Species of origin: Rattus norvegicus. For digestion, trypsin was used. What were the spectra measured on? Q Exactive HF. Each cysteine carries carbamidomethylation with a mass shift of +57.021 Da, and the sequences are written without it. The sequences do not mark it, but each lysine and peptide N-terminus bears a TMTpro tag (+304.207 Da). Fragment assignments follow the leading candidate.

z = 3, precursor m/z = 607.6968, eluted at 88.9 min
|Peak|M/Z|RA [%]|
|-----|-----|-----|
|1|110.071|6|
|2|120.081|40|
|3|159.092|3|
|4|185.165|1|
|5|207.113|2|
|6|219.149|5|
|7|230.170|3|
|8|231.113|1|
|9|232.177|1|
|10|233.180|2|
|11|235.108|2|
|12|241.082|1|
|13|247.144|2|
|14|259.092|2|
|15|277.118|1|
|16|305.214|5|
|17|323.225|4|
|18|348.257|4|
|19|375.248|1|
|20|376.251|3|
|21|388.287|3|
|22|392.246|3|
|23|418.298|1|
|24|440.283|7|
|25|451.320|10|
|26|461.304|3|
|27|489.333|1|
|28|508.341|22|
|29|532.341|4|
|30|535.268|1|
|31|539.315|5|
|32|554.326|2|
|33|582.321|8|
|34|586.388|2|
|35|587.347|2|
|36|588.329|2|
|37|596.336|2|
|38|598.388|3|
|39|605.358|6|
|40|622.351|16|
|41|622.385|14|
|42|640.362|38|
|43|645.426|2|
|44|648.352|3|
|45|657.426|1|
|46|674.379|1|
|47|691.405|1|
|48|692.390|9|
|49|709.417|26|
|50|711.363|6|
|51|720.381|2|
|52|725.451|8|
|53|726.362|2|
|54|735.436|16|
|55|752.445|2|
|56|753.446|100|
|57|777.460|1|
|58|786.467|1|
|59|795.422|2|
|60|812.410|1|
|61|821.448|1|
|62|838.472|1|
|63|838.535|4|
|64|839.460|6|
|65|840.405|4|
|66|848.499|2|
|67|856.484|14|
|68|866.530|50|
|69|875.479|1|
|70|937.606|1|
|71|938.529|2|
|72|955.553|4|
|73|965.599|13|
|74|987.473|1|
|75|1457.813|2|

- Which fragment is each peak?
  * 451.32 = y1
* 508.34 = y2
* 622.39 = y3
* 709.42 = y4
* 856.48 = y5
* 955.55 = y6
* 392.25 = b1
* 539.32 = b2
* 640.36 = b3
* 753.45 = b4
* 866.53 = b5
* 965.60 = b6
* 605.36 = y3-NH3
* 691.41 = y4-H2O
* 692.39 = y4-NH3
* 838.47 = y5-H2O
* 839.46 = y5-NH3
* 938.53 = y6-NH3
* 622.35 = b3-H2O
* 735.44 = b4-H2O
* 725.45 = a4
* 838.54 = a5
* 937.61 = a6
* 207.11 = int FS-CO
* 219.15 = int VF-CO
* 235.11 = int FS
* 247.14 = int VF
* 120.08 = imm F
* 305.21 = cleaved tag

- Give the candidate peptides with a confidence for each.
  SFTLIVFSNGK [0.99]

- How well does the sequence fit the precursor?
  The deviation from the calculated m/z of 607.6970 is -0.4 ppm.

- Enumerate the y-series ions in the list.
  y1, y2, y3, y4, y5 and y6.

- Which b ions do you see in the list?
  b1, b2, b3, b4, b5 and b6.

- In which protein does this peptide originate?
  Palmitoyl thioesterase CPT1C (Cpt1c, F1LN46), residues 452 to 462.